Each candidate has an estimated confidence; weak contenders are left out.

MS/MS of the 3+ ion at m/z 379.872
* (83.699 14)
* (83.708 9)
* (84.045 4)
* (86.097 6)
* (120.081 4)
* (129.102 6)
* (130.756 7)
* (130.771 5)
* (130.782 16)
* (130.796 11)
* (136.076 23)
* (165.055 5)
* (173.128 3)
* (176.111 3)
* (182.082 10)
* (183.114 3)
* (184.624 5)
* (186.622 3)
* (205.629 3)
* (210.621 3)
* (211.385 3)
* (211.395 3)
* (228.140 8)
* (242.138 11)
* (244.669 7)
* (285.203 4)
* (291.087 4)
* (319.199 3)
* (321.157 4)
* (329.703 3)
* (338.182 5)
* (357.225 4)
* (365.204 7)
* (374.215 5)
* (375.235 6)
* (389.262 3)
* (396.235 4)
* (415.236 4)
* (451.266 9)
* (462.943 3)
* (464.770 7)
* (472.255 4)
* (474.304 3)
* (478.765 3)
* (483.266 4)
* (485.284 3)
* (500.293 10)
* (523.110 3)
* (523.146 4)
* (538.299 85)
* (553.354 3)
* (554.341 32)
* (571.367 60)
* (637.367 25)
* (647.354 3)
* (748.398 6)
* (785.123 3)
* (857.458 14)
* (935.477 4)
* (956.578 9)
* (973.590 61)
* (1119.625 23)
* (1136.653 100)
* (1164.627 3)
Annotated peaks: 182.082 -> y1 +Y, 357.225 -> b3 +RSL, 472.255 -> b4 +D, 365.204 -> b6++ +TR, 857.458 -> b7 +Q, 478.765 -> b8++ +V, 84.045 -> immonium Q-NH3, 86.097 -> immonium L/I, 136.076 -> immonium Y
Best match: RSLDTRQVY (prob. 90%)
Theoretical neutral mass: 1136.5938 Da | Explained intensity: 10% | Cleavages seen: 5 of 8 | Protein: Diphthine--ammonia ligase (DPH6, Q7L8W6) | Location: 77-85 | Protein's organism: Homo sapiens | Measured neutral mass: 1136.594 Da | Order not fixed by the main ion series: R1-L3, T5-R6
Probable co-eluting peptide: RKSQVSIRY, 3+, precursor 379.56. Ions: 285.203 -> b2, 338.182 -> y2, 451.266 -> y3, 500.293 -> b4, 538.299 -> y4, 637.367 -> y5

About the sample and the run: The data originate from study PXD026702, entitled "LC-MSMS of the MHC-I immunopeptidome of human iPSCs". The analysed material came from Homo sapiens. No protease step here; the peptides were measured undigested. Note that the instrument was Q Exactive HF.